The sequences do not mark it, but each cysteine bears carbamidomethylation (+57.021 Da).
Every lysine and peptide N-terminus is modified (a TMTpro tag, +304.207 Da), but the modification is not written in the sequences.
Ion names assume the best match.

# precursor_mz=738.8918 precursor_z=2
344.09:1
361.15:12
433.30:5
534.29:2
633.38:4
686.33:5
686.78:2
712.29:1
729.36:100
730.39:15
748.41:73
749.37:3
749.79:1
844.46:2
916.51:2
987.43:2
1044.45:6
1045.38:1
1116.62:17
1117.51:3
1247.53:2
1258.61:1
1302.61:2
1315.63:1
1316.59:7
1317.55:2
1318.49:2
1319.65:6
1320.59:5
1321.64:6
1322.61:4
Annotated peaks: 361.15 [y2] | 433.30 [b1] | 534.29 [b2] | 633.38 [b3] | 729.36 [y6] | 748.41 [b4] | 749.37 [b4 M+1] | 916.51 [b6] | 1044.45 [y9] | 1045.38 [y9 M+1] | 1116.62 [b8] | 1117.51 [b8 M+1] | 1302.61 [b9]
Peptide matches:
1. QTVDPAAEWR (confident, 99%)
Mods: only the fixed ones
Molecular formula: C59[13C]7H102N16[15N]2O20
Error: -0.2 ppm
Share of listed intensity explained: 78%
Bonds covered: 7 of 9
Protein match: Tricorn protease homolog (KY5_2665c, A0A291Q885)
Observed mass: 1475.769 Da

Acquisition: Species sampled: Streptomyces formicae. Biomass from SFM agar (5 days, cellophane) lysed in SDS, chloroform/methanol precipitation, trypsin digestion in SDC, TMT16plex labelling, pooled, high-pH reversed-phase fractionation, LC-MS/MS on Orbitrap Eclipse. Digest: trypsin. Fragmentation was carried out by CID, with Orbitrap Eclipse as the instrument. MS2 resolution: low (0.5 m/z tolerance).